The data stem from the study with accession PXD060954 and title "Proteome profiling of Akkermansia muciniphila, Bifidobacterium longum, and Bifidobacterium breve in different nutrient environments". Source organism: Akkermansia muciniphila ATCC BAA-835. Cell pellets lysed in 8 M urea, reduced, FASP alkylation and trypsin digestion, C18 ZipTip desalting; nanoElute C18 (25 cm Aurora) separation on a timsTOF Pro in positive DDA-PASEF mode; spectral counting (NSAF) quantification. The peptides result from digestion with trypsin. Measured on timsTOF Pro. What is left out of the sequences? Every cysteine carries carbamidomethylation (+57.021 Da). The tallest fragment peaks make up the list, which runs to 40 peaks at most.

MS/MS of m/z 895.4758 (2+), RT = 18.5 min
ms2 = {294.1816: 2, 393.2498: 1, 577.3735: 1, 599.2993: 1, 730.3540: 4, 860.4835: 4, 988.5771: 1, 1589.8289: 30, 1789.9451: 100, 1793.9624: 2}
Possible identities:
#1 SLPGCSSLKPGELAVFK, probability 0.90
PTMs: only the fixed ones
Formula: C80H132N20O24S
Calculated mass: 1788.9444 Da
Precursor error: -4.1 ppm
Bonds covered: 6 of 16
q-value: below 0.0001
Taxon: Akkermansia muciniphila
Precursor neutral mass: 1788.937 Da
Explained peaks: 1789.9451 precursor | 1589.8289 y15 | 860.4835 y8 | 294.1816 y2 | 988.5771 y9 | 577.3735 y5 | 393.2498 y3